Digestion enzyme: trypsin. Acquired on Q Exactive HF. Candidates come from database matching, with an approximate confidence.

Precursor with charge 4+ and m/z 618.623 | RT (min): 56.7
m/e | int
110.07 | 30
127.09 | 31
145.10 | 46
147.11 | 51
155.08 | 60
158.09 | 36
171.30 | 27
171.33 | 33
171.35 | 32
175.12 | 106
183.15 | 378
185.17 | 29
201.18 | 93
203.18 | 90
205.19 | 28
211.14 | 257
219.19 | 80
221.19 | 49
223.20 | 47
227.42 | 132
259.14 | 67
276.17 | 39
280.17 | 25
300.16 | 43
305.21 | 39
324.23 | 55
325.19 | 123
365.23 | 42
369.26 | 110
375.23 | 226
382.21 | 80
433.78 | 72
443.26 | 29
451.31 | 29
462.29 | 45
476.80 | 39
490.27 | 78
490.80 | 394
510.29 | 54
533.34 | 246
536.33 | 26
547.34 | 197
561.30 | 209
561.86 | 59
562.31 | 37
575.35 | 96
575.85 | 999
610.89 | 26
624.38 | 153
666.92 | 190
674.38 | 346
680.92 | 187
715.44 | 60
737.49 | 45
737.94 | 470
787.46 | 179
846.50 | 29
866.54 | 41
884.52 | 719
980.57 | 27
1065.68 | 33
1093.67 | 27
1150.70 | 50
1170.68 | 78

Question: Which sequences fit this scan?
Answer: [+304.2054]-K[+304.2054]EGGLGPLNIPLLADVTR
Confidence: confident, 99%

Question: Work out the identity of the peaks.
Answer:
127.09,int(GP-28)
155.08,int(GP)
158.09,y1-17
175.12,y1
183.15,int(PL-28)
211.14,int(PL)
259.14,y2-17
276.17,y2
300.16,int(LAD)
324.23,int(IPL)
325.19,int(PLN)
369.26,b1^2
375.23,y3
382.21,int(GPLN)
433.78,b2^2
462.29,b3^2
490.80,b4^2
547.34,b5^2
561.30,y5
575.85,b6^2
624.38,b7^2
674.38,y6
680.92,b8^2
737.94,b9^2
787.46,y7
884.52,y8
980.57,y9-17
1093.67,b5
1150.70,b6

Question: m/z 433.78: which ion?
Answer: The annotation at m/z 433.78 is b2^2, which stands for the first 2 residues (KE), charge 2+.